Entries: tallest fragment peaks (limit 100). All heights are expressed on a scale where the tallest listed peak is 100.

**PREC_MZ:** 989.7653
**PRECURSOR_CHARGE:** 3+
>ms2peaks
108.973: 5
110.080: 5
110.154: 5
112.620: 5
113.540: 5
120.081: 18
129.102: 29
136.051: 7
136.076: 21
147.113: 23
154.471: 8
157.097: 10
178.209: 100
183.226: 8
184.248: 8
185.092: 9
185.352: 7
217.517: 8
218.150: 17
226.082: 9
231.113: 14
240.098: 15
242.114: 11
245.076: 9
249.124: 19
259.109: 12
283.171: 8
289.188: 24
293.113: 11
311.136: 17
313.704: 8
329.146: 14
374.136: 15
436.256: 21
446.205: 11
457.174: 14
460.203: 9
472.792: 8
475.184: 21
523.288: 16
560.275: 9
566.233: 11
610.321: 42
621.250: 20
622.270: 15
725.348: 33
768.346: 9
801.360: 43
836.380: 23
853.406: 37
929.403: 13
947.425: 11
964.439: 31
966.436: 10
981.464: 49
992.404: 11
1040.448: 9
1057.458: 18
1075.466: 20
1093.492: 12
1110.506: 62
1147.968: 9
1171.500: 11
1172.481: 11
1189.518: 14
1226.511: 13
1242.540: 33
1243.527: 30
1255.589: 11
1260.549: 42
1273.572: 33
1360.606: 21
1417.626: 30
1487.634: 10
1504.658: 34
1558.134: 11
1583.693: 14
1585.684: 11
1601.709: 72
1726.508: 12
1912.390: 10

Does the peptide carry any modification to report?
Yes, acetylation on the N-terminus and oxidation on M6.

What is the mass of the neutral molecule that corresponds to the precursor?
Take the m/z, subtract 1.00728, multiply what remains by 3, and you get 2966.274 Da.

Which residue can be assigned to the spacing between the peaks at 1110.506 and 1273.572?
Spacing 163.066 -> tyrosine (Y), residue mass 163.063.

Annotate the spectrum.
120.081,Imm-F
129.102,y(1)-H2O
136.076,Imm-Y
147.113,y(1)
157.097,int(PS-CO)
185.092,int(PS)
218.150,y(2)
242.114,int(PSG)
259.109,int(SGN)
289.188,y(3)
293.113,int(YE)
329.146,int(PSGS)
436.256,y(4)
523.288,y(5)
610.321,y(6)
621.250,int(PSGSYE)
725.348,y(7)
801.360,y(15)++
836.380,y(8)-NH3
853.406,y(8)
964.439,y(9)-NH3
981.464,y(9)
1093.492,y(10)-NH3
1110.506,y(10)
1273.572,y(11)
1360.606,y(12)
1417.626,y(13)
1487.634,y(14)-NH3
1504.658,y(14)
1583.693,y(15)-H2O
1601.709,y(15)

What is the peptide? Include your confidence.
[Acetyl]-EFDTLM[Oxidation]SGNQNAPSGSYEQQDSSFAAK - 0.90

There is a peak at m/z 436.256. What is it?
Identity of m/z 436.256: y(4) - the last 4 residues (FAAK), charge 1+.

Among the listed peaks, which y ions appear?
y1, y2, y3, y4, y5, y6, y7, y8, y9, y10, y11, y12, y13, y14 and y15.

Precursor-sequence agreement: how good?
Taking 989.7577 as the calculated m/z, the error equals +7.7 ppm.